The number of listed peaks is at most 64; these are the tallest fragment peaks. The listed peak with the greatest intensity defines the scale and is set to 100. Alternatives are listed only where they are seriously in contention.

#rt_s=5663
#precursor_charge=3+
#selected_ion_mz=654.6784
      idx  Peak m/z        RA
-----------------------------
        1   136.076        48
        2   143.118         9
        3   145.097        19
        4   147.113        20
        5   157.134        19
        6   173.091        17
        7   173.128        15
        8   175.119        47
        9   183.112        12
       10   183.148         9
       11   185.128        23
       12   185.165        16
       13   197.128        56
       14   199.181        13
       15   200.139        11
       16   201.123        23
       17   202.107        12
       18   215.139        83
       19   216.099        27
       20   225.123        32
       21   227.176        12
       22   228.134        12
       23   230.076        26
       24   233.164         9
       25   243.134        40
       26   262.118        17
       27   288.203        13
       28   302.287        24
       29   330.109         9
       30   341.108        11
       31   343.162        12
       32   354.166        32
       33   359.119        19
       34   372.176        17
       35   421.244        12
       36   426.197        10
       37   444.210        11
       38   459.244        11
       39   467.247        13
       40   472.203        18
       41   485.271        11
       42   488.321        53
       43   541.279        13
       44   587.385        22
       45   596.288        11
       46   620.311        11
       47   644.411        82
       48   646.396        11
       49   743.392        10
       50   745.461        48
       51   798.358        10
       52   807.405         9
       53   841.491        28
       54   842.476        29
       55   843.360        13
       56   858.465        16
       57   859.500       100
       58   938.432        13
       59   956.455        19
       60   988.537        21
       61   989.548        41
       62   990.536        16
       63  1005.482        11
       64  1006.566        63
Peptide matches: {"EIELEDNIFNTGVSLIR": "almost certain, 99%"}
Mods: none; Precursor mass error: +1.4 ppm; Cleavages seen: 10 of 16; Protein: Chaperonin GroEL, chloroplastic (groEL, D1J773); Residues: 58-74
Marked peaks: 859.500 = y8, 215.139 = a2, 644.411 = y6, 1006.566 = y9, 488.321 = y4, 745.461 = y7, 175.119 = y1, 989.548 = y9-NH3, 243.134 = b2, 225.123 = b2-H2O, 354.166 = b3-H2O, 842.476 = y8-NH3, 841.491 = y8-H2O, 216.099 = internal NT, 230.076 = internal DN, 201.123 = internal SL, 587.385 = y5, 359.119 = internal EDN, 956.455 = b8, 472.203 = internal LEDN, 372.176 = b3, 262.118 = internal FN, 173.128 = internal SL-CO, 288.203 = y2, 467.247 = b4-H2O, 199.181 = internal LI-CO, 228.134 = internal NI, 183.112 = internal SL-H2O, 421.244 = y8-H2O++, 343.162 = internal DNI, 227.176 = internal LI, 596.288 = b5-H2O, 341.108 = internal EDN-H2O, 200.139 = internal NI-CO

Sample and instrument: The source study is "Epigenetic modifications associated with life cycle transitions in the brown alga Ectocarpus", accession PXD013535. The biological material was derived from Ectocarpus siliculosus. Sample details: strain: Ec32; material: histones from isolated nuclei; extract: acid-extracted histones, SDS-PAGE gel band, protease digest. Digestion enzyme: trypsin. The peptide ions were fragmented by HCD; the mass spectrometer was Q Exactive HF-X.